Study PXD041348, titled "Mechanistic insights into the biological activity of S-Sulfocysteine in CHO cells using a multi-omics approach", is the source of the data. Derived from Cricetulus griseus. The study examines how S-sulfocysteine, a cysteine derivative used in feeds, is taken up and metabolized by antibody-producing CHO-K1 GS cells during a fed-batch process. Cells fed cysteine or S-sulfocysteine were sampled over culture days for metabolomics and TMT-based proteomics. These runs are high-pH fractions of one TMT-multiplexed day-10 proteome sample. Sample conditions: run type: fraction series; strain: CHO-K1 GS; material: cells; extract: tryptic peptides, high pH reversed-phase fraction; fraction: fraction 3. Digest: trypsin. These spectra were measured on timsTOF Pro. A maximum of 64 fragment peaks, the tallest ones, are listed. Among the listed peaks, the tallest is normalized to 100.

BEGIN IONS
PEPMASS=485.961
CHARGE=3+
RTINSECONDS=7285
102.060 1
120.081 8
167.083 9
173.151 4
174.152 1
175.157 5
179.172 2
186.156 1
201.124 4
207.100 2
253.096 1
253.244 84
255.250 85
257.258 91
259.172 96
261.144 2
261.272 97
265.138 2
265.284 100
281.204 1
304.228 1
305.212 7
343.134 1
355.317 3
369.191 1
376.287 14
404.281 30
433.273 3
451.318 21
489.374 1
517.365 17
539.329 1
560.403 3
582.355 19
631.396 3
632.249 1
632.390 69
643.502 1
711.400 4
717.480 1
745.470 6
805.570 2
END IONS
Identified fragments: 305.212: whole tag, 376.287: a1, 404.281: b1, 451.318: y1, 489.374: a2, 517.365: b2, 582.355: y2, 632.390: b3, 711.400: y3, 717.480: a4, 745.470: b4
Best match: [TMTpro]-VLDLEMK[TMTpro] - near certain, 99%
Modified residues: a TMTpro tag on the N-terminus and a TMTpro tag on K7
Intensity explained: 24%
Bond coverage: 6 of 6
Residues the ladder does not order: none